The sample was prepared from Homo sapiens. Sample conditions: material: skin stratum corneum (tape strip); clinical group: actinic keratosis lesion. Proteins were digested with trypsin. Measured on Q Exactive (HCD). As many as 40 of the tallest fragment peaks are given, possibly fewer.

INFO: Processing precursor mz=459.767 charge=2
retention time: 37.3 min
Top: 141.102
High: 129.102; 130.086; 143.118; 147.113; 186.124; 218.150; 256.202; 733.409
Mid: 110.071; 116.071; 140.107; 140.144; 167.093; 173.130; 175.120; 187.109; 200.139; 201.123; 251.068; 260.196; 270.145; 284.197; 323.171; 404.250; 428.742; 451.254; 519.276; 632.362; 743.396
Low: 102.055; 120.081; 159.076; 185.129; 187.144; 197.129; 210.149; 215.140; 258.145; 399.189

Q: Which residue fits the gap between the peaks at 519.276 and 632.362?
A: Here the gap is 113.086, a match for leucine or isoleucine (L/I) with its residue mass of 113.084.

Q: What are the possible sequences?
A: [Carbamidomethyl]-KTLDSVAK, probability 90%

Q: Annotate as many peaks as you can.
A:
733.41,y7
129.10,y1-18
147.11,y1
186.12,b1
218.15,y2
130.09,y1-17
632.36,y6
404.25,y4
519.28,y5
201.12,y2-17
200.14,y2-18
187.11,internal SV
270.15,b2-17
451.25,parent-17^2
258.15,b4^2
197.13,internal TL-18
215.14,internal TL
187.14,internal TL-28

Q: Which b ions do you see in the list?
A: b1 and b4.